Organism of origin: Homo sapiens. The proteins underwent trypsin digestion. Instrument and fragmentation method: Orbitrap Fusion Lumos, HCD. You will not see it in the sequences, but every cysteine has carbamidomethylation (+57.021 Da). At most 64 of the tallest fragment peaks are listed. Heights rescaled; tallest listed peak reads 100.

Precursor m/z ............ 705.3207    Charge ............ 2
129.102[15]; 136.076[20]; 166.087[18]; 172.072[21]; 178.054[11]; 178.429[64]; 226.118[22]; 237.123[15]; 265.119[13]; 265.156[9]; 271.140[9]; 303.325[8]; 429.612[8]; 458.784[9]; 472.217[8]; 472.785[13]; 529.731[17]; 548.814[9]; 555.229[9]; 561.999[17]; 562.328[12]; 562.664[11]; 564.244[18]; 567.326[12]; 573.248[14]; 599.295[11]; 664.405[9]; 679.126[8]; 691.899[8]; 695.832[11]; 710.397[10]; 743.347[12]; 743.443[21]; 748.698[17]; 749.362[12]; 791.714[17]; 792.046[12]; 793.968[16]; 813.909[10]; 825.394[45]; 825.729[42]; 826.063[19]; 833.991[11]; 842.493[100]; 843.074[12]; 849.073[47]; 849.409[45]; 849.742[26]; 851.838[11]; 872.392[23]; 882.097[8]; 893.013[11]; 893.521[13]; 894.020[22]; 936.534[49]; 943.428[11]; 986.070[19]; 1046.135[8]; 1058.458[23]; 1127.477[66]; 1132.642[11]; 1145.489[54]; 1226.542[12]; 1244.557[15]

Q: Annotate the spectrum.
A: 166.087 is y1 +F, 265.156 is y2 +V, 599.295 is b5, 743.347 is b7 +GS, 872.392 is b8 +E, 943.428 is b9 +A, 472.217 is b9++, 1058.458 is b10 +D, 529.731 is b10++, 1145.489 is b11 +S, 573.248 is b11++, 1244.557 is b12 +V, 1127.477 is b11-H2O, 564.244 is b11-H2O++, 1226.542 is b12-H2O, 136.076 is imm Y

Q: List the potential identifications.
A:
* GHIYQGSEADSVF - near certain